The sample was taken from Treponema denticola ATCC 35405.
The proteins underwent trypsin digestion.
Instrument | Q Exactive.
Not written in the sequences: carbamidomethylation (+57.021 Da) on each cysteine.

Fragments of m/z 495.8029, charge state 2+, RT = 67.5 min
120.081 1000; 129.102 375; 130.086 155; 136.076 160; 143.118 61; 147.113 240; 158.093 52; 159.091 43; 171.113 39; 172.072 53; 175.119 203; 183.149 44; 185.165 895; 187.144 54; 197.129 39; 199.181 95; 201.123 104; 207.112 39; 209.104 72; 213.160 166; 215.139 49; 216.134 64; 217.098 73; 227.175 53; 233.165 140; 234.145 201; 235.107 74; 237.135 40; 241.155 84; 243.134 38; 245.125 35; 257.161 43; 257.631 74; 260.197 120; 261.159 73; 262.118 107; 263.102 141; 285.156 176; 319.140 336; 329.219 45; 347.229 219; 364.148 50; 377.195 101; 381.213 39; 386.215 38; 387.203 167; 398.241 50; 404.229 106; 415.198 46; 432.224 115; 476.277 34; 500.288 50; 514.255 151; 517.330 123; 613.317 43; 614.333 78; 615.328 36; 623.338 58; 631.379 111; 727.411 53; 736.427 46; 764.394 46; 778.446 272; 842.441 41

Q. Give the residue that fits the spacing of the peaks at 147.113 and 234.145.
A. Gap: 87.032 | Match: serine (S) | Residue mass: 87.032

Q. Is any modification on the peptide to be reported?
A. No modification to report.

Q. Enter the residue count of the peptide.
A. Length: 9 residues.

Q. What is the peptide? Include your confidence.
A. VIFNGLLSK (prob. 99%)

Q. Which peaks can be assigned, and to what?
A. 147.113 = y1 +K; 234.145 = y2 +S; 347.229 = y3 +L; 517.330 = y5 +GL; 631.379 = y6 +N; 778.446 = y7 +F; 213.160 = b2 +VI; 129.102 = y1-18; 130.086 = y1-17; 216.134 = y2-18; 329.219 = y3-18; 381.213 = y7-17^2; 185.165 = a2; 143.118 = GL-28 internal; 171.113 = GL internal; 172.072 = NG internal; 199.181 = LL-28 internal; 201.123 = LS internal; 227.175 = LL internal; 233.165 = IF-28 internal; 261.159 = IF internal; 262.118 = FN internal; 285.156 = NGL internal; 319.140 = FNG internal; 398.241 = NGLL internal; 432.224 = IFNG internal; 120.081 = imm F

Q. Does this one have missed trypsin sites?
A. Missed sites: 0.

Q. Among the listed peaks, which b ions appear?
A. b2.